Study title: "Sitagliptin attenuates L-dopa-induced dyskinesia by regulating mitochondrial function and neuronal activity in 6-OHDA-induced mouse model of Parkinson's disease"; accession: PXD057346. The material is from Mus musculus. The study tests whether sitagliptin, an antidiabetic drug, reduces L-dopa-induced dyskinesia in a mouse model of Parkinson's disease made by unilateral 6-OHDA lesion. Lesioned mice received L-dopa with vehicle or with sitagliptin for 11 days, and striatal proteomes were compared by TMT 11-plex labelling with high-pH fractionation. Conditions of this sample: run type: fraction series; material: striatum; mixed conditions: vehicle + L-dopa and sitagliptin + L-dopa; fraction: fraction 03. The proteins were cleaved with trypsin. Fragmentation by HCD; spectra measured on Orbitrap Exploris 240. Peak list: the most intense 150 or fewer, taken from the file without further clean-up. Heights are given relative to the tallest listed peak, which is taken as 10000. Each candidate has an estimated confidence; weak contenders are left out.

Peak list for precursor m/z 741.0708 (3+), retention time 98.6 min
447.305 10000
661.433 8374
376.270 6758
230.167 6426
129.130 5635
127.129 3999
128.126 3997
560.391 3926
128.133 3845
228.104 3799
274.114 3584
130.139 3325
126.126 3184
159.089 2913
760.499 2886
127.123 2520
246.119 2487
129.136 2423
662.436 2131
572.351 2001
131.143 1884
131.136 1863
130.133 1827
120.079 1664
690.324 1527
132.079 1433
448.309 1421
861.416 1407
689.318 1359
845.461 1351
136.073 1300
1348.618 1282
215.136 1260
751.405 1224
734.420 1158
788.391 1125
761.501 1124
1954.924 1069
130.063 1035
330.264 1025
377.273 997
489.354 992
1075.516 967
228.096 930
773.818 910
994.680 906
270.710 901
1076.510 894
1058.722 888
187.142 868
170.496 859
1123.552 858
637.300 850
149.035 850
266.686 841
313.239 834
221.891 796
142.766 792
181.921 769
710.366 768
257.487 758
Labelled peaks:
* 126.126 = reporter
* 127.123 = reporter
* 127.129 = reporter
* 128.126 = reporter
* 128.133 = reporter
* 129.130 = reporter
* 129.136 = reporter
* 130.133 = reporter
* 130.139 = reporter
* 131.136 = reporter
* 131.143 = reporter
* 159.089 = immonium W
* 187.142 = internal TL-CO
* 215.136 = internal TL
* 230.167 = cleaved tag
* 246.119 = a2
* 274.114 = b2
* 376.270 = y1
* 377.273 = y1 iso1
* 447.305 = y2
* 448.309 = y2 iso1
* 560.391 = y3
* 572.351 = internal VDK(tmt)
* 661.433 = y4
* 662.436 = y4 iso1
* 760.499 = y5
* 761.501 = y5 iso1
* 845.461 = b5
* 1348.618 = b9
Hits:
1. SWVDK(tmt)MQEDLVTLAK(tmt) (99%)
PTMs: a TMT 6/10/11-plex tag on K5 and a TMT 6/10/11-plex tag on K15; Chemical formula: C94[13C]8H167N21[15N]2O29S; Monoisotopic mass: 2220.2230 Da; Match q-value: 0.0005; Species: Mus musculus; Order not fixed by the main ion series: S1-W2, V3-K5, M6-D9